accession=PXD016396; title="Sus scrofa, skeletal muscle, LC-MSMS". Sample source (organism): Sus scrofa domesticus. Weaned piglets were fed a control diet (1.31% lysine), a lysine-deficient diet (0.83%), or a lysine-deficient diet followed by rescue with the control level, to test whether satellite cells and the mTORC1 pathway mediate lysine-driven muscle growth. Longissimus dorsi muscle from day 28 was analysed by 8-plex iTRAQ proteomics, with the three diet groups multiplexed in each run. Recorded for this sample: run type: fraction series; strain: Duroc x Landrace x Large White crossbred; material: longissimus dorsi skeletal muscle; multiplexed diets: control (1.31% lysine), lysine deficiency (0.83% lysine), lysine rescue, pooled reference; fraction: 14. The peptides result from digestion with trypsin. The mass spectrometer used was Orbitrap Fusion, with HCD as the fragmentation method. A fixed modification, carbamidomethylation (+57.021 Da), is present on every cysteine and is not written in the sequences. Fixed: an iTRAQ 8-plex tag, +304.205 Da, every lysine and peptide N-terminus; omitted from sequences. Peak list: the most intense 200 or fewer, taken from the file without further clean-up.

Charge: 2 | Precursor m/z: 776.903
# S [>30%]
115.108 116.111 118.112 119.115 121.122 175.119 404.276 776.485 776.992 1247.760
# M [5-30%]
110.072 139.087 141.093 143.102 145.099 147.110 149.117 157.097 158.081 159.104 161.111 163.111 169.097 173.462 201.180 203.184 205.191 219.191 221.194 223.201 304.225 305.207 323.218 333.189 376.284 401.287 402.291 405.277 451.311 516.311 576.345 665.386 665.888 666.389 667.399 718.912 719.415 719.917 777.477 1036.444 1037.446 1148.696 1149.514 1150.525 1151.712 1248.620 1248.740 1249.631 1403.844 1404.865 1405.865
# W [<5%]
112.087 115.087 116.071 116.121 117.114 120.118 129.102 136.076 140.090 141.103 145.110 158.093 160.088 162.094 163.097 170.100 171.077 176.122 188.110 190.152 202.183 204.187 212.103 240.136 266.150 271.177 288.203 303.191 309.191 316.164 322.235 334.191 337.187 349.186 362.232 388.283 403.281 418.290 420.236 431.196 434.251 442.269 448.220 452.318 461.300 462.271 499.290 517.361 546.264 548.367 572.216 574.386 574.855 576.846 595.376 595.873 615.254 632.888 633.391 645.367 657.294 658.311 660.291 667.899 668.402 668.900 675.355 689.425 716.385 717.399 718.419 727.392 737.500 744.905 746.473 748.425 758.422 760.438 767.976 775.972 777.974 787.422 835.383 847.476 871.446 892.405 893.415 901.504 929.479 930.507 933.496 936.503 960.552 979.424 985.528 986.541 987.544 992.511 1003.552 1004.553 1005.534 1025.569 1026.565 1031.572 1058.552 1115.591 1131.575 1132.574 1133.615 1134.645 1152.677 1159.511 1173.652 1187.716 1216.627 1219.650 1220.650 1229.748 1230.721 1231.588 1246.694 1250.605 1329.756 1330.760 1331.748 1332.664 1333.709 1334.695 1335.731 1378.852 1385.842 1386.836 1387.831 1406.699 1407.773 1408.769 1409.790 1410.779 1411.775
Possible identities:
  VIGSGCNLDSAR (confident)
Chemical formula: C56[13C]7H109N20[15N]O22S; Bonds covered: 9 of 11; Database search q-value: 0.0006; Neutral mass: 1551.791 Da; Residues the ladder does not order: C6-N7, S10-A11
Peak identities: imm R-NH3 112.087; reporter 115.108; reporter 116.111; reporter 116.121; reporter 117.114; reporter 118.112; reporter 119.115; reporter 120.118; reporter 121.122; y1-NH3+ 158.093; y1+ 175.119; y1+ iso1 176.122; y3-NH3+ 316.164; y3+ 333.189; y3+ iso1 334.191; a1+ 376.284; b1+ 404.276; b1+ iso1 405.277; y4-NH3+ 431.196; y4+ 448.220; b2+ 517.361; b3+ 574.386; y6-NH3+ 658.311; y7+ 835.383; y8+ 892.405; y8+ iso1 893.415; y9+ 979.424; b7+ 992.511; y10+ 1036.444; y10+ iso1 1037.446; y11+ 1149.514; y11+ iso1 1150.525